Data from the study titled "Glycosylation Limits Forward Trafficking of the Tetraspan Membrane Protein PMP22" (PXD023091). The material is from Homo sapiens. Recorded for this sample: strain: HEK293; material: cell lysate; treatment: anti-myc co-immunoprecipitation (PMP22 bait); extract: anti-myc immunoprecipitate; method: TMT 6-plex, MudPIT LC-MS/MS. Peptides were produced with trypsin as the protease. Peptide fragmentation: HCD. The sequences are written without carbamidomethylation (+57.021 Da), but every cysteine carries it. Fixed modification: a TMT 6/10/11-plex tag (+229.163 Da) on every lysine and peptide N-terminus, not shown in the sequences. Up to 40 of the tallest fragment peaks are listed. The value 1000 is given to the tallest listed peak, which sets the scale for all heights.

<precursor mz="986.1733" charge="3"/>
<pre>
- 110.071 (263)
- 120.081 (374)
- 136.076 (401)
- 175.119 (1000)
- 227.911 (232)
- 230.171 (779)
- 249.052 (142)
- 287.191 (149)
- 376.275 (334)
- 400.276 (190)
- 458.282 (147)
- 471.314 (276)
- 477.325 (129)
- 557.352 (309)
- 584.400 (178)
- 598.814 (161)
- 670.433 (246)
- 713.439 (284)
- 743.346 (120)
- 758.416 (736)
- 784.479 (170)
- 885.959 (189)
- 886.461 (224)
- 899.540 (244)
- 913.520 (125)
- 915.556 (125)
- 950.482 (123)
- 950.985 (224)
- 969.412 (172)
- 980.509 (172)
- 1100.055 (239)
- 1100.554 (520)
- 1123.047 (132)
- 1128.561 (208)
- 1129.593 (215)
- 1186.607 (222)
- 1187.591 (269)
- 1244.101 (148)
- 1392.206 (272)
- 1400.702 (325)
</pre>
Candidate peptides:
#1 GLALEAESELERQDEALDGVAAAVDR: very high, 99%
Modifications: only the fixed ones; Elemental formula: C121[13C]4H207N34[15N]O47; Monoisotopic mass: 2955.4988 Da; Mass error: -0.3 ppm; Protein: Synaptosomal-associated protein 47 (SNAP47, Q5SQN1); Protein's organism: Homo sapiens; Residues whose order the peaks leave open: S8-E9, L10-D14, A16-D18, V20-D25
Peak annotations:
<pre>
- 110.071 (263) unassigned
- 120.081 (374) unassigned
- 136.076 (401) unassigned
- 175.119 (1000) y1
- 227.911 (232) unassigned
- 230.171 (779) whole tag
- 249.052 (142) unassigned
- 287.191 (149) b1
- 376.275 (334) unassigned
- 400.276 (190) b2
- 458.282 (147) unassigned
- 471.314 (276) b3
- 477.325 (129) unassigned
- 557.352 (309) unassigned
- 584.400 (178) b4
- 598.814 (161) unassigned
- 670.433 (246) unassigned
- 713.439 (284) b5
- 743.346 (120) unassigned
- 758.416 (736) y8
- 784.479 (170) b6
- 885.959 (189) b14^2+
- 886.461 (224) b14^2+ iso1
- 899.540 (244) unassigned
- 913.520 (125) b7
- 915.556 (125) unassigned
- 950.482 (123) b15^2+
- 950.985 (224) b15^2+ iso1
- 969.412 (172) unassigned
- 980.509 (172) prec-NH3^3+
- 1100.055 (239) b18^2+
- 1100.554 (520) b18^2+ iso1
- 1123.047 (132) unassigned
- 1128.561 (208) b19^2+
- 1129.593 (215) b9
- 1186.607 (222) y12
- 1187.591 (269) unassigned
- 1244.101 (148) unassigned
- 1392.206 (272) unassigned
- 1400.702 (325) unassigned
</pre>